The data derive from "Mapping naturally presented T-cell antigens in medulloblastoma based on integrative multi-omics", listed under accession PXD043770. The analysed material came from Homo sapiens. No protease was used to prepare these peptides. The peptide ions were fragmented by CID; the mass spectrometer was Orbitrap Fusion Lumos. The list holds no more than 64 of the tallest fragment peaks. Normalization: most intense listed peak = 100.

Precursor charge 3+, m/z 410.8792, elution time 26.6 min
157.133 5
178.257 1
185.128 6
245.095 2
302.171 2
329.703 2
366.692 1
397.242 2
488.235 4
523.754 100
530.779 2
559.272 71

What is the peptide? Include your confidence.
* IAANEENRKW [99%]

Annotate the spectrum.
157.133 -> a2; 185.128 -> b2; 302.171 -> y4++; 366.692 -> y5++; 488.235 -> y7++; 523.754 -> y8++; 559.272 -> y9++

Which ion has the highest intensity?
You are looking at y8++ at m/z 523.754, which corresponds to the last 8 residues (ANEENRKW), charge 2+.

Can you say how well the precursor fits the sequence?
From the calculated m/z, 410.8790, an error of +0.4 ppm follows.